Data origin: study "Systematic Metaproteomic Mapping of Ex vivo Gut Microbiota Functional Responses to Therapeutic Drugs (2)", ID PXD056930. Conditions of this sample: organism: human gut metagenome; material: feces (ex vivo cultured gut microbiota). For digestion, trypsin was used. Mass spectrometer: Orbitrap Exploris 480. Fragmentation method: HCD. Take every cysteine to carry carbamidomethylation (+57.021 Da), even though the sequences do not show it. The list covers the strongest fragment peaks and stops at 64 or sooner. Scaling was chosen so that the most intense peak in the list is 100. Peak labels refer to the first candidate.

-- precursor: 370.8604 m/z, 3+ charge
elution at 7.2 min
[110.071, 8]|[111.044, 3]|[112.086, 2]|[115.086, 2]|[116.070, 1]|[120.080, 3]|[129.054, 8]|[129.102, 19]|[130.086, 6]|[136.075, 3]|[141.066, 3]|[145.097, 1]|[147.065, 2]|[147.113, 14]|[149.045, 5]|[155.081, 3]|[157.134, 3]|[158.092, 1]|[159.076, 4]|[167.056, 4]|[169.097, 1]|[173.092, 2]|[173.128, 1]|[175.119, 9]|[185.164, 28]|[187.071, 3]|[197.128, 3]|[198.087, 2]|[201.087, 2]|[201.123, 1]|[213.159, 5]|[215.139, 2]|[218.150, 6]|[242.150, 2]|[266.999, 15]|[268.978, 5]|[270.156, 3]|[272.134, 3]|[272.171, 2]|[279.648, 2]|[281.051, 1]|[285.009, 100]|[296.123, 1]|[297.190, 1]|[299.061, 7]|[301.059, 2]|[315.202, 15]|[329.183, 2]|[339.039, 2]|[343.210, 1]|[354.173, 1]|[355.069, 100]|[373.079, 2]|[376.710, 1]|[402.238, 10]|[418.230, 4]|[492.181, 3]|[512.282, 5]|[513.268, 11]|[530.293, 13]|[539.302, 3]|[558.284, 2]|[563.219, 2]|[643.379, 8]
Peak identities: 175.119 (y_1), 539.302 (y_5), 270.156 (y_5^2), 376.710 (y_8^2), 187.071 (b_2), 158.092 (y_1-17), 418.230 (y_9-18^2), 159.076 (a_2), 110.071 (imm H), 112.086 (imm R-17)
Rank 1: GEATGGVHGAVR (toss-up, 55%)